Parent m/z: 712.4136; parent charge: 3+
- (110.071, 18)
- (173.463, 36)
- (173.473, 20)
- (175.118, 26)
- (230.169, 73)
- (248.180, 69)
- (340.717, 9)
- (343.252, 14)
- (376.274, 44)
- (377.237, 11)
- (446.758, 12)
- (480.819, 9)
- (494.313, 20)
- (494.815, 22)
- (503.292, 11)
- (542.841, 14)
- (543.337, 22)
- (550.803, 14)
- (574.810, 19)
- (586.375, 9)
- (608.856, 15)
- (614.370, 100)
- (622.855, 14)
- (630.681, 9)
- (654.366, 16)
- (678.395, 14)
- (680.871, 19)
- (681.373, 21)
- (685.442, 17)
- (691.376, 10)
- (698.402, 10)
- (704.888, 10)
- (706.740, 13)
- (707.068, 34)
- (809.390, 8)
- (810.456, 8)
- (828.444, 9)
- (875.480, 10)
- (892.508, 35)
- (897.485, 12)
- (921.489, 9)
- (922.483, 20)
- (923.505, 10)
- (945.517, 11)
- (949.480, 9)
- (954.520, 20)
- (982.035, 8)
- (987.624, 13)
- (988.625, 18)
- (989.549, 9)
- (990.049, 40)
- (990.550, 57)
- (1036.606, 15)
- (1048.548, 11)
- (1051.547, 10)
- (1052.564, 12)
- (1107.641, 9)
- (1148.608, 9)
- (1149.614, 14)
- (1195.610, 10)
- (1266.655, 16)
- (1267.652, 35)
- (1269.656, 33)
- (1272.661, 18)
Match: (+229.16)-LK(+229.16)GTEPPGSGVYDK(+229.16)
Estimated probability: 0.99
Modifications: a TMT 6/10/11-plex tag on the N-terminus, a TMT 6/10/11-plex tag on K2 and a TMT 6/10/11-plex tag on K14
Chemical formula: C88[13C]12H162N19[15N]3O28
Calculated mass: 2134.2243 Da
Backbone bonds with an ion: 8 of 13
Protein: Peptide-methionine (R)-S-oxide reductase (CTHT_0044150, G0S911)
Residues: 27-40
Taxon: Chaetomium thermophilum
Peak identities:
230.17 cleaved tag
343.25 b1
376.27 y1
494.31 b5^2
494.82 b5^2 isotope
542.84 b6^2
574.81 y9^2
654.37 y3
706.74 p-NH3^3
810.46 y5
897.49 y6
954.52 y7
987.62 b5
1051.55 y8
1148.61 y9

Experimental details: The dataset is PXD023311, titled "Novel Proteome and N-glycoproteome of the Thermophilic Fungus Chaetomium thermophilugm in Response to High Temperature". Origin (species): Thermochaetoides thermophila. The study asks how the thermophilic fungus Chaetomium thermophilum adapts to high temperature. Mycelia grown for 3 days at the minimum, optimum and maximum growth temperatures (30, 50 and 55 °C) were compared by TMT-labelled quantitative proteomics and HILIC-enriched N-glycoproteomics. Sample details: strain: CGMCC 3.17990; material: mycelium; medium: CCM medium; time: 3 days growth; temperature: 30, 50 and 55 °C mixed in one TMT set; fraction: 7. Enzyme used for proteolysis: trypsin. Spectra from Q Exactive Plus, fragmentation method HCD.